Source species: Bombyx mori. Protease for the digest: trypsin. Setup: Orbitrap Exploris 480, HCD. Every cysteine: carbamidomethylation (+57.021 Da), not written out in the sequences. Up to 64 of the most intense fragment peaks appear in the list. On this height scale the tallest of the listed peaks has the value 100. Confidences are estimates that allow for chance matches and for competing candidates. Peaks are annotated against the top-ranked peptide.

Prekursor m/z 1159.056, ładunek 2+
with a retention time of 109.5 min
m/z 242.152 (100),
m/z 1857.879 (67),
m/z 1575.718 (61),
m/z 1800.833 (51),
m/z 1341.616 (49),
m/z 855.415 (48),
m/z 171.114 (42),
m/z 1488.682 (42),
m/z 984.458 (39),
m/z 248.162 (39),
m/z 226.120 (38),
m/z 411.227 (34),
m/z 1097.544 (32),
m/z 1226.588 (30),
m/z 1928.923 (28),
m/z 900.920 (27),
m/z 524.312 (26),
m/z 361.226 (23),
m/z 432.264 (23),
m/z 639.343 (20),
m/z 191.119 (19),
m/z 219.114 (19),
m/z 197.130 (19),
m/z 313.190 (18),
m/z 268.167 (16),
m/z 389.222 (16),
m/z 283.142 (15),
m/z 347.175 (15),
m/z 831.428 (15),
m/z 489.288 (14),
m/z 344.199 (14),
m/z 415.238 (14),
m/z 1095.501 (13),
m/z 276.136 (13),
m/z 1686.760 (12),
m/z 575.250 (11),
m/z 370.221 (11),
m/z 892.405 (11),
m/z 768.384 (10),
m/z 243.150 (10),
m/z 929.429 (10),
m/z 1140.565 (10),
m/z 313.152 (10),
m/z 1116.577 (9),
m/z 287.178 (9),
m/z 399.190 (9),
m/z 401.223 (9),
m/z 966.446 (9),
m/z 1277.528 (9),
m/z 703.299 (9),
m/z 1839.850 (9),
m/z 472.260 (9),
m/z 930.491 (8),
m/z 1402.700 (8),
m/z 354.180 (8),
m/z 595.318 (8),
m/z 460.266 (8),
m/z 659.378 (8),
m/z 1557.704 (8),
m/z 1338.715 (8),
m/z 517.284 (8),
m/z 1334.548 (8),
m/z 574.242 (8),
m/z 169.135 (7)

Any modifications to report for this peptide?
Nope.

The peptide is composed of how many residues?
21 residues.

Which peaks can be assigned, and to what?
248.162 (y2); 411.227 (y3); 524.312 (y4); 639.343 (y5); 768.384 (y6); 855.415 (y7); 984.458 (y8); 1097.544 (y9); 1226.588 (y10); 1341.616 (y11); 1488.682 (y12); 1575.718 (y13); 1800.833 (y15); 900.920 (y15^2); 929.429 (y16^2); 171.114 (b2); 242.152 (b3); 389.222 (b4); 517.284 (b6); 966.446 (y8-H2O); 1557.704 (y13-H2O); 1686.760 (y14-NH3); 892.405 (y15-NH3^2); 1839.850 (y16-H2O); 361.226 (a4); 489.288 (a6); 191.119 (int AF-CO); 219.114 (int AF); 226.120 (int PQ); 276.136 (int FAG); 283.142 (int GPQ); 313.152 (int PQS); 347.175 (int AFAG); 354.180 (int AGPQ); 575.250 (int PQSFD)

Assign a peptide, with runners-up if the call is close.
GLAFAGPQSFDELESEDLYTK
Est. probability: 99%